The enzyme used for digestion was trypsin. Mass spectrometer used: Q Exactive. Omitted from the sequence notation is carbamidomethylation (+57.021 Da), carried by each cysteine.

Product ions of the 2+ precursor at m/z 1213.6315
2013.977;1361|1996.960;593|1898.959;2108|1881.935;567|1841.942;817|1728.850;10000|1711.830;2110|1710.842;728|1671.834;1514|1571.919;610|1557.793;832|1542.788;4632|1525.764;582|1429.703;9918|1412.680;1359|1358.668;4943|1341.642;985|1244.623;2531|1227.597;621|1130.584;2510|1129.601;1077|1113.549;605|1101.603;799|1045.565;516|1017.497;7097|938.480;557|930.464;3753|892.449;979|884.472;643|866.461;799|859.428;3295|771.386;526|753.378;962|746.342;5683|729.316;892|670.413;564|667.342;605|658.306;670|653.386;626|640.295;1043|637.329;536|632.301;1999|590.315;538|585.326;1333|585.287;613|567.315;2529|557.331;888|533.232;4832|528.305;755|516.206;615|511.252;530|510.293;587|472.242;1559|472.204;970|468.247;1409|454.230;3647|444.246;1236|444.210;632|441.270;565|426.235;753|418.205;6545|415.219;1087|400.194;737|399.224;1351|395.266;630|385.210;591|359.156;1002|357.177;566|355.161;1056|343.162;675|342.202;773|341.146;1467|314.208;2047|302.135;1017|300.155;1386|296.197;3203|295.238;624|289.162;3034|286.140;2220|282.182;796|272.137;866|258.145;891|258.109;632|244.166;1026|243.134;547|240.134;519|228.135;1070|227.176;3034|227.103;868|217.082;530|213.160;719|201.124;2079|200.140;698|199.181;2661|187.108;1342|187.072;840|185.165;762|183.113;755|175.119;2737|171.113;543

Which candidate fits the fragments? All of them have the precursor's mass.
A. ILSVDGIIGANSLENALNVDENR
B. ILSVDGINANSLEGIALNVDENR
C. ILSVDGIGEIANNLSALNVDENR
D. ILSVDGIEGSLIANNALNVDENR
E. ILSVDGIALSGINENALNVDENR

C, i.e. ILSVDGIGEIANNLSALNVDENR. Ion matches (b and y): 16 for A, 17 for B, 24 for C, 18 for D and 16 for E.

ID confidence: near certain
Assigned peaks: 175.119: y1, 289.162: y2, 418.205: y3, 533.232: y4, 632.301: y5, 746.342: y6, 859.428: y7, 930.464: y8, 1017.497: y9, 1130.584: y10, 1244.623: y11, 1358.668: y12, 1429.703: y13, 1542.788: y14, 1671.834: y15, 1728.850: y16, 1841.942: y17, 1898.959: y18, 2013.977: y19, 227.176: b2, 314.208: b3, 528.305: b5, 585.326: b6, 884.472: b9, 272.137: y2-NH3, 400.194: y3-H2O, 516.206: y4-NH3, 729.316: y6-NH3, 1113.549: y10-NH3, 1227.597: y11-NH3, 1341.642: y12-NH3, 1412.680: y13-NH3, 1525.764: y14-NH3, 1710.842: y16-H2O, 1711.830: y16-NH3, 1881.935: y18-NH3, 1996.960: y19-NH3, 296.197: b3-H2O, 395.266: b4-H2O, 510.293: b5-H2O, 567.315: b6-H2O, 866.461: b9-H2O, 199.181: a2, 557.331: a6, 171.113: internal-GI, 183.113: internal-LS-H2O, 187.072: internal-GE, 187.108: internal-SV, 200.140: internal-NL-CO, 201.124: internal-LS, 228.135: internal-NL, 243.134: internal-EI, 286.140: internal-DGI, 300.155: internal-IGE, 302.135: internal-SVD, 343.162: internal-DGIG, 357.177: internal-GIGE, 359.156: internal-SVDG, 385.210: internal-VDGI, 415.219: internal-LSVD